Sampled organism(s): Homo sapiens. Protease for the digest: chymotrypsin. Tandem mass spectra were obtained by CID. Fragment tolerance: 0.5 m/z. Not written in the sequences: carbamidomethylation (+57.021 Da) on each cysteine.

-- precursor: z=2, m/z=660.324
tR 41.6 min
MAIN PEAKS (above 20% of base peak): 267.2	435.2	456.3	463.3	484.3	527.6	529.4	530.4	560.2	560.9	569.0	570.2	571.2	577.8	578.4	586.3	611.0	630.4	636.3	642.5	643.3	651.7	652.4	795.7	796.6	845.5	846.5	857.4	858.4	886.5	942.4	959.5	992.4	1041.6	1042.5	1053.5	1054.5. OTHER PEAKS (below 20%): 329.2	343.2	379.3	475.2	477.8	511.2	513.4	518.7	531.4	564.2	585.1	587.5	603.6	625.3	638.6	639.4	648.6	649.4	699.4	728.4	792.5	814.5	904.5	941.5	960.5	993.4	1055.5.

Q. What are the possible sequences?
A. VTCNPREPVTF - confident, 99%

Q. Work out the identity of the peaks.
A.
267.2,y2 +TF
463.3,y4 +PV
845.5,y7 +PRE
959.5,y8 +N
560.2,y9++ +C
611.0,y10++ +T
475.2,b4
728.4,b6 +PR
857.4,b7 +E
1053.5,b9 +PV
941.5,y8-H2O
343.2,b3-H2O
651.7,precursor-H2O++
846.5,y7 isotope
858.4,b7 isotope
960.5,y8 isotope
1054.5,b9 isotope